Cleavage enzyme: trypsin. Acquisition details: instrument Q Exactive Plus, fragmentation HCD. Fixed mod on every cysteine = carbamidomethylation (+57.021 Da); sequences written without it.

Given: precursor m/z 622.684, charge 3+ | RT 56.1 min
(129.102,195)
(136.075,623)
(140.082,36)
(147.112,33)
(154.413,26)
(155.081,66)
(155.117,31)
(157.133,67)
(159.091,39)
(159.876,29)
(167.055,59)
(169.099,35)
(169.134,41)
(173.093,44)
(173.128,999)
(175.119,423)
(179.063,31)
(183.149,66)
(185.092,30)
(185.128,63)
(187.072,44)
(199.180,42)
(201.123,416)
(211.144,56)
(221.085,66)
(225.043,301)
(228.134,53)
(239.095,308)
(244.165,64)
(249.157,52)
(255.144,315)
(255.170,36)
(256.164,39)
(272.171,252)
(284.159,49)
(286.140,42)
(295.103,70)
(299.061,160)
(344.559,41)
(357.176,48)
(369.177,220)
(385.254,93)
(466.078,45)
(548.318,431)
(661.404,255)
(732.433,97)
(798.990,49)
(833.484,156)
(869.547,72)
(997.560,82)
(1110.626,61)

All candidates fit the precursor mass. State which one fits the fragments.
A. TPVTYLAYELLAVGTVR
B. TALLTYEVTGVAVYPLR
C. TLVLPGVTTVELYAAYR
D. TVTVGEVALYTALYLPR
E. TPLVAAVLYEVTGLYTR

TVTVGEVALYTALYLPR (D). b and y ions matched: 1 for A, 4 for B, 2 for C, 8 for D and 1 for E.

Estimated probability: 99%
Annotation: 136.08 is immonium Y, 155.08 is internal TA-18, 157.13 is internal AL-28, 173.09 is internal TA, 173.13 is a2, 175.12 is y1, 183.15 is internal LP-28, 185.13 is internal AL, 187.07 is internal GE, 201.12 is b2, 211.14 is internal LP, 255.14 is y2-17, 272.17 is y2, 284.16 is b3-18, 286.14 is internal VGE, 357.18 is internal GEVA, 385.25 is y3, 548.32 is y4, 661.40 is y5, 732.43 is y6, 833.48 is y7